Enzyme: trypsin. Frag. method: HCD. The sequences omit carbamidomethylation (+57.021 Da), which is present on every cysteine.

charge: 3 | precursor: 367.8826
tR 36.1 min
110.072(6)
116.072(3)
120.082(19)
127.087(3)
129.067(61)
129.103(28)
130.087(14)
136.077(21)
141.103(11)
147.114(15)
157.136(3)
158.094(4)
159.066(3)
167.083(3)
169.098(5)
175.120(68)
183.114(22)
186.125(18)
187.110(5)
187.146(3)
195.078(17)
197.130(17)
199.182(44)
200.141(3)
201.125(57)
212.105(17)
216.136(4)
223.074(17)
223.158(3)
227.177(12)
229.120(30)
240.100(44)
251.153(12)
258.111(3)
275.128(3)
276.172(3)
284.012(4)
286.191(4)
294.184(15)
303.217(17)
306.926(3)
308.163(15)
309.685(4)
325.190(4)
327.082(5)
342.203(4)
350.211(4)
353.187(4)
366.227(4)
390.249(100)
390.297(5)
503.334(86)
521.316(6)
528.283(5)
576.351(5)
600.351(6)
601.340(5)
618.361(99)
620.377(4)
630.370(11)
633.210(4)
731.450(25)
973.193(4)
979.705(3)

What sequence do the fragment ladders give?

The precursor at m/z 367.8826, charge 3+, has a neutral mass of 1100.626 Da.

y-ion series, C-terminus onward, starting at 19.018 (water plus a proton):
y1 175.120: +156.102 = R
y2 303.217: +128.097 = K
y3 390.249: +87.032 = S
y4 503.334: +113.085 = L/I
y5 618.361: +115.027 = D
y6 731.450: +113.089 = L/I
Whole peptide (MH+) minus the last y ion: 370.18 = a stretch of undetermined residues

Together the steps give <370.18>LDLSKR, with each open stretch written as its mass. L = Leu or Ile.

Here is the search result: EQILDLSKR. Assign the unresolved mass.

370.18 = EQI (calculated 370.185)
Calculated mass 1100.619 Da; observed 1100.626 Da.

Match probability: 0.99
Labelled peaks: 158.094 is y_1-NH3; 175.120 is y_1; 183.114 is int(LS-H2O); 199.182 is int(IL-CO); 201.125 is int(LS); 216.136 is int(SK); 227.177 is int(IL); 229.120 is int(LD); 240.100 is b_2-H2O; 258.111 is b_2; 286.191 is y_2-NH3; 303.217 is y_2; 309.685 is y_5(2+); 342.203 is int(ILD); 353.187 is b_3-H2O; 366.227 is y_6(2+); 390.249 is y_3; 503.334 is y_4; 600.351 is y_5-H2O; 601.340 is y_5-NH3; 618.361 is y_5; 731.450 is y_6